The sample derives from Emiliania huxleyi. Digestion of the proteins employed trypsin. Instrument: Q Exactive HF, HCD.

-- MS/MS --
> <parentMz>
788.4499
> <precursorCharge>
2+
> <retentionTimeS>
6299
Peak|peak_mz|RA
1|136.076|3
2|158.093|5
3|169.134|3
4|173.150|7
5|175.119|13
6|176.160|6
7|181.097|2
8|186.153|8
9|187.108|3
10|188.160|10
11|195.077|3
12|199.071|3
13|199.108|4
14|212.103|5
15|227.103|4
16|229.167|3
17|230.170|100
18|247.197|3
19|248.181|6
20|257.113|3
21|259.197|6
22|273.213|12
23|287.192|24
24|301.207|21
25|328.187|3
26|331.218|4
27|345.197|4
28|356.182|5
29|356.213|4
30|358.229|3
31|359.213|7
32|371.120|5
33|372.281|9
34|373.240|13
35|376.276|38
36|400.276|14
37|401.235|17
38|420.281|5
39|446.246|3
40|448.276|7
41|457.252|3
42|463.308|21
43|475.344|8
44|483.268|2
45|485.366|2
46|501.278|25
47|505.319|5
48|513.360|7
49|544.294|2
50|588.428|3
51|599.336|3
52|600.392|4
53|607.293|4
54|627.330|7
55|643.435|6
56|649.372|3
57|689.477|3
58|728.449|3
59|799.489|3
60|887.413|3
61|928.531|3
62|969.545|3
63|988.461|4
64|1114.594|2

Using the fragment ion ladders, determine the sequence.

In neutral form, the 2+ precursor at m/z 788.4499 has a mass of 1574.885 Da.

y series read C-terminus first; origin at water plus a proton (19.018):
y1 376.276: +357.258 = K(+229.16)
y2 475.344: +99.068 = V
y3 588.428: +113.084 = L/I
y4 689.477: +101.049 = T
From the last y ion up to MH+: 886.42 = an unresolved gap

b ladder, read from the N-terminal end, beginning with a proton (1.007):
b1 287.192: +286.185 = G with the terminal +229.16
b2 401.235: +114.043 = N
b4 627.330: +226.095 = tentatively E + P, order unknown
b6 887.413: +260.083 = tentatively E + M, order unknown
b7 988.461: +101.048 = T
Difference between MH+ less water and the last b ion: 569.42 = an unresolved gap

Partial sequence: [+229.1629]-GN(226.095 Da)(260.083 Da)TLVK[+229.1629]. L is written for L/I.

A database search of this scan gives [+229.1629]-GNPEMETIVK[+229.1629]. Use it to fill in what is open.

226.095 = PE (calculated 226.095)
260.083 = ME (calculated 260.083)
The whole peptide comes to 1574.874 Da, against 1574.885 measured.

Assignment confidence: 0.99
What each peak is: 230.170 whole tag, 376.276 y1, 287.192 b1, 401.235 b2, 373.240 a2, 475.344 y2, 627.330 b4, 259.197 a1, 988.461 b7, 887.413 b6, 588.428 y3, 599.336 a4, 689.477 y4